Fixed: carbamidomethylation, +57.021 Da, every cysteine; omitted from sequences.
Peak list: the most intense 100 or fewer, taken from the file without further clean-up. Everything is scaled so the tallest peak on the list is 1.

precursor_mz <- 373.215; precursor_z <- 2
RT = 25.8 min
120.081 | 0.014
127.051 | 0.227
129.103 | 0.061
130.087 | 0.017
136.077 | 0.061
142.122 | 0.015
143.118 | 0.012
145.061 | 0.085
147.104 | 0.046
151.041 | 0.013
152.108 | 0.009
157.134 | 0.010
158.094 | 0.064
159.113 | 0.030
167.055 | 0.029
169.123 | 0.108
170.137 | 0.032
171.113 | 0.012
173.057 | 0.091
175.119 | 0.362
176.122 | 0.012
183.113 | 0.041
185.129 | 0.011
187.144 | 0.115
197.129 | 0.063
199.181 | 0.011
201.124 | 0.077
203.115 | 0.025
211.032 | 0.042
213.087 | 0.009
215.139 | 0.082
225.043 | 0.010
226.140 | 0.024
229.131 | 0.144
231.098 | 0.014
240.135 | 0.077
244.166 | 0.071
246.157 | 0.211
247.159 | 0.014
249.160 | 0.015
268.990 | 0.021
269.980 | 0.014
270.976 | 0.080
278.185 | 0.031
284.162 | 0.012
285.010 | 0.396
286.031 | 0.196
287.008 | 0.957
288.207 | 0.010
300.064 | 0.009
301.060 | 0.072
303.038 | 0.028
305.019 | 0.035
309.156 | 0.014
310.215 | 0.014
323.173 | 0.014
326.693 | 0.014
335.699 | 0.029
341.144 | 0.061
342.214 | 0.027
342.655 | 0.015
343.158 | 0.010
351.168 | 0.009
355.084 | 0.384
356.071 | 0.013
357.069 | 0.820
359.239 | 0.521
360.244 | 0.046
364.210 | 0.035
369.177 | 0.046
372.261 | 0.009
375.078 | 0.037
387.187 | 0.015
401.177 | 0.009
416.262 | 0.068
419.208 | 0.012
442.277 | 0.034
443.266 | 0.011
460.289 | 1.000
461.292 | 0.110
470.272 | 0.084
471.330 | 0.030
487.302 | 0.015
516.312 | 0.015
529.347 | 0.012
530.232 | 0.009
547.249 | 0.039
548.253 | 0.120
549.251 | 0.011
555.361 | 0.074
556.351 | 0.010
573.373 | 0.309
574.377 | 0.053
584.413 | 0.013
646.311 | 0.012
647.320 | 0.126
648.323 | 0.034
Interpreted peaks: 175.119 = y1+ +R, 246.157 = y2+ +A, 359.239 = y3+ +I, 460.289 = y4+ +T, 573.373 = y5+ +L, 173.057 = b2+ +GD, 387.187 = b4+ +LT, 158.094 = y1-NH3+, 229.131 = y2-NH3+, 342.214 = y3-NH3+, 442.277 = y4-H2O+, 443.266 = y4-NH3+, 555.361 = y5-H2O+, 556.351 = y5-NH3+, 278.185 = y5-H2O++, 335.699 = y6-H2O++, 369.177 = b4-H2O+, 145.061 = a2+, 364.210 = precursor-H2O++, 176.122 = y1+ 13C, 247.159 = y2+ 13C, 360.244 = y3+ 13C, 461.292 = y4+ 13C, 574.377 = y5+ 13C
Call: GDLTIAR
Certainty: near certain, 99%
Other contenders: n/a
Modified residues: none | Formula: C31H56N10O11 | Theoretical neutral mass: 744.4130 Da | Matched intensity: 39% | Cleavages seen: 5 of 6 | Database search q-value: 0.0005 | Source protein: Leucine--tRNA ligase (leuS, Q57B80) | Position in protein: 830-836 | Organism: Brucella abortus | Measured neutral mass: 744.415 Da | Order taken from the database: G1-D2

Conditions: Sample: Brucella abortus. Conditions of this sample: strain: 104-M; material: cells. Peptides were generated by digestion with trypsin. Source instrument: Q Exactive.